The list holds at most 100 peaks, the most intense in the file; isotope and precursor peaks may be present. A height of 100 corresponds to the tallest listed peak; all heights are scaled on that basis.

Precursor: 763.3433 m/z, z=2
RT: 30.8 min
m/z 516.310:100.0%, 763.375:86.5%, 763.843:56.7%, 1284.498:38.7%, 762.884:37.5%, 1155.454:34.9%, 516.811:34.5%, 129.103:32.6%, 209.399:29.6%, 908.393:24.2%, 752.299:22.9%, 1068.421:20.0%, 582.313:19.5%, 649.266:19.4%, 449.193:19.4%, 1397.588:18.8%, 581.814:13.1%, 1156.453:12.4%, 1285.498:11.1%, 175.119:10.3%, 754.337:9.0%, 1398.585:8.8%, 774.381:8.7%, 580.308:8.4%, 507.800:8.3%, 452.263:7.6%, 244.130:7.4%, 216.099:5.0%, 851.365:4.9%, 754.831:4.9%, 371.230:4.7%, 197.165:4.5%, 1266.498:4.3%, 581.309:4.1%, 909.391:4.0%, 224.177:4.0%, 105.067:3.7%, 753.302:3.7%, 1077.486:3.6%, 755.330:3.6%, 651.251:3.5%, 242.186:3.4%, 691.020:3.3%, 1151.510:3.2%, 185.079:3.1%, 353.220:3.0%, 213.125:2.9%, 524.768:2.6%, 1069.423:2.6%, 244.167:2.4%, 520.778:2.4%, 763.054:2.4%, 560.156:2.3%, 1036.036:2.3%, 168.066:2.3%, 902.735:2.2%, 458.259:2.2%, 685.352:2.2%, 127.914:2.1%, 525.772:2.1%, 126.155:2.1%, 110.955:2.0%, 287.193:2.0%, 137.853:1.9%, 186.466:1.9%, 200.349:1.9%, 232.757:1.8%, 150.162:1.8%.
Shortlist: {"KLESC(cam)GVTSDNC(cam)R": "99%"}
Monoisotopic mass: 1524.6661 Da | Precursor error: +3.9 ppm | Explained intensity: 34% | Bonds covered: 10 of 12 | From protein: Ribonuclease inhibitor (RNH1, P13489) | Species: Homo sapiens
Identified fragments: 175.119 = y1+, 449.193 = y3+, 651.251 = y5+, 752.299 = y6+, 851.365 = y7+, 908.393 = y8+, 1068.421 = y9+, 1155.454 = y10+, 1284.498 = y11+, 1397.588 = y12+, 242.186 = b2+, 371.230 = b3+, 458.259 = b4+, 774.381 = b7+, 1077.486 = b10+, 1266.498 = y11-H2O+, 224.177 = b2-H2O+, 353.220 = b3-H2O+, 754.337 = prec-H2O++, 753.302 = y6+ isotope, 909.391 = y8+ isotope, 1069.423 = y9+ isotope, 1156.453 = y10+ isotope, 1285.498 = y11+ isotope, 1398.585 = y12+ isotope

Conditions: The specimen is from Homo sapiens. Experimental condition: material: stimulated saliva; extract: LysC and trypsin digest; method: nano-LC C18 reversed phase, Q Exactive HF, top12 DDA HCD. Peptide fragmentation: HCD.